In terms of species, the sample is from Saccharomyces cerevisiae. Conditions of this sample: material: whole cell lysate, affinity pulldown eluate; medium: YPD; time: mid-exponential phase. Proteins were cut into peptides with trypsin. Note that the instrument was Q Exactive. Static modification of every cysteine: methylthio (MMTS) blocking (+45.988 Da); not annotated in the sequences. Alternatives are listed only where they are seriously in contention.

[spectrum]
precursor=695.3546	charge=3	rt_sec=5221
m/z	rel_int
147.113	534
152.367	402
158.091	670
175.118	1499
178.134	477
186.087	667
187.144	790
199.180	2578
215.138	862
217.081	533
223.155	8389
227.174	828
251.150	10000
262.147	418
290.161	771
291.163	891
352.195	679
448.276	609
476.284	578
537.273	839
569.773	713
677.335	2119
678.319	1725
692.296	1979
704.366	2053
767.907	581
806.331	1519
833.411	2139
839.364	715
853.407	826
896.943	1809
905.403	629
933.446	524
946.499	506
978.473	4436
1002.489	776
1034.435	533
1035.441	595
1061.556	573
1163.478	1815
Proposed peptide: KYEEFRDVAIENNTLSR
Assignment confidence: confident
PTMs: none
Theoretical neutral mass: 2083.0334 Da
Mass error: +4.1 ppm
Intensity explained: 27%
Backbone bonds with an ion: 10 of 16
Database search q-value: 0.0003
Taxon: Saccharomyces cerevisiae
Residues the ladder does not order: F5-R6, D7-A9, T14-L15
Peak labels: 175.118 -> y1, 262.147 -> y2, 476.284 -> y4, 704.366 -> y6, 833.411 -> y7, 946.499 -> y8, 767.907 -> y13^2+, 896.943 -> y15^2+, 978.473 -> y16^2+, 853.407 -> b6, 569.773 -> b9^2+, 158.091 -> y1-NH3